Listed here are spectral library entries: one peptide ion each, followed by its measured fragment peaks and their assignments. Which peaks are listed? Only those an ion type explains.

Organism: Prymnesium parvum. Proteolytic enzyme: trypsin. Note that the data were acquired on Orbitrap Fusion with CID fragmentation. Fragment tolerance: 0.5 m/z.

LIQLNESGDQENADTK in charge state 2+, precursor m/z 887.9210
355.2;13 b3
468.4;7 b4
548.3;7 y5
711.4;16 b6
765.9;15 y14-H2O(2+)
774.8;12 y14(2+)
805.4;8 y7
878.9;100 p-H2O(2+)
977.4;20 y9
978.6;12 y9 isotope
1047.5;10 y10-NH3
1064.5;26 y10
1065.5;16 y10 isotope
1227.6;10 b11
1307.6;16 y12
1420.8;10 y13
Confidence in the match: firm

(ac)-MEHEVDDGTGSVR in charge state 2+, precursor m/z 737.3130
440.2;32 b3
569.1;85 b4
576.1;25 y6
586.3;34 y11(2+)
668.2;65 b5
669.3;28 b5 isotope
691.4;74 y7
728.3;100 p-H2O(2+)
783.2;29 b6
806.4;63 y8
880.3;36 b7-H2O
898.3;50 b7
905.4;82 y9
906.5;26 y9 isotope
1034.6;44 y10
Confidence in the match: firm